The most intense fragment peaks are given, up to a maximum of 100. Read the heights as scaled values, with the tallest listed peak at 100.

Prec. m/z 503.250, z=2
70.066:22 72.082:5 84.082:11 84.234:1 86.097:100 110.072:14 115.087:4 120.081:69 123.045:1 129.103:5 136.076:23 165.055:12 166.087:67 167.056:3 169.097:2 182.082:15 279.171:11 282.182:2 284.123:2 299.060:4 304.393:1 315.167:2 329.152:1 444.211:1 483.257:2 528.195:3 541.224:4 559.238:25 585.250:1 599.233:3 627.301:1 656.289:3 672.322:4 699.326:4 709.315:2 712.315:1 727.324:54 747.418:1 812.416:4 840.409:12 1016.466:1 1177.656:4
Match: KADEDPALF
ID confidence: 99%
PTMs: none
Molecular formula: C45H68N10O16
Monoisotopic mass: 1004.4815 Da
Cleavages seen: 6 of 8
Order taken from the database: K1-D3
Marked peaks:
Imm-P 70.066
Imm-K-NH3 84.082
Imm-L/I 86.097
Imm-F 120.081
y1 166.087
int. PA 169.097
y2 279.171
int. PAL 282.182
int. DPA 284.123
b3 315.167
b4 444.211
b5-H2O 541.224
b5 559.238
b6 656.289
b7-H2O 709.315
b7 727.324
a8 812.416
b8 840.409

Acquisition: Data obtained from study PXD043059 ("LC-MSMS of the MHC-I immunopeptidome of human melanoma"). Derived from Homo sapiens. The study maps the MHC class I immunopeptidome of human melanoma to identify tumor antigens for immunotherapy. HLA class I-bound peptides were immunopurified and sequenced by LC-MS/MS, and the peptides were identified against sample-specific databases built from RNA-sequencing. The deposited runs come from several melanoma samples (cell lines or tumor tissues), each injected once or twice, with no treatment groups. Recorded for this sample: extract: MHC class I immunoprecipitated peptides. Digestion: none; peptides measured without protease treatment. Note that the instrument was orbitrap.